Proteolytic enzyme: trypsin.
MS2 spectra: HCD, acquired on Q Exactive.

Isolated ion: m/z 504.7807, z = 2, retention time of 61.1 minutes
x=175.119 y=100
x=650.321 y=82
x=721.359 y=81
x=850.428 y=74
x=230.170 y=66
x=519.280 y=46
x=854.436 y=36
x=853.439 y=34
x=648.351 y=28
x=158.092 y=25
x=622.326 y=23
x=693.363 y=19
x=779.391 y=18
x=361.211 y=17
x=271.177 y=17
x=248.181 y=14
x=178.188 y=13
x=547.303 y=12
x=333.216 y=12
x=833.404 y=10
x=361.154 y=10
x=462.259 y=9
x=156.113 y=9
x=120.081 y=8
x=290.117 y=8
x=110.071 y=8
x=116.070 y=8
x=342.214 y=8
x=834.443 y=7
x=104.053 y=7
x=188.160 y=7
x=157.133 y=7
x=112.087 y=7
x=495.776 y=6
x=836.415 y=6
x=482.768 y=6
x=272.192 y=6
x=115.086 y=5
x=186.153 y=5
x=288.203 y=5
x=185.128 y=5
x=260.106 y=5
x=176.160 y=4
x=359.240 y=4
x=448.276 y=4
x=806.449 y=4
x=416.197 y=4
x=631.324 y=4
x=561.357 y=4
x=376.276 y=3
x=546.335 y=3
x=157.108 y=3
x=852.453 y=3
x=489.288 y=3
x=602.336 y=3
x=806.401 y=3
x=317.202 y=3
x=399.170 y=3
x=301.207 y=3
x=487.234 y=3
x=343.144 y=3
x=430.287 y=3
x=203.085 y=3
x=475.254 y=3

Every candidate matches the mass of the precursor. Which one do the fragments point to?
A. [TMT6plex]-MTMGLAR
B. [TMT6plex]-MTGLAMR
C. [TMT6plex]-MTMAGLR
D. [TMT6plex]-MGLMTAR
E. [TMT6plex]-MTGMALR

Answer: E
Totals of matched b and y ions: 8 for A, 7 for B, 8 for C, 4 for D and 11 for E.

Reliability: 99%
Fragment matches: 104.053 (M immonium), 112.087 (R-NH3 immonium), 157.108 (y1-H2O+), 157.133 (internal AL-CO), 158.092 (y1-NH3+), 175.119 (y1+), 185.128 (internal AL), 203.085 (internal MA), 230.170 (tag ion), 260.106 (internal GMA), 271.177 (y2-NH3+), 288.203 (y2+), 290.117 (internal TGM), 333.216 (a1+), 342.214 (y3-NH3+), 359.240 (y3+), 361.154 (internal TGMA), 361.211 (b1+), 462.259 (b2+), 495.776 (p-H2O++), 519.280 (b3+), 547.303 (y5+), 622.326 (a4+), 631.324 (y6-NH3+), 648.351 (y6+), 650.321 (b4+), 693.363 (a5+), 721.359 (b5+), 806.449 (a6+), 834.443 (b6+)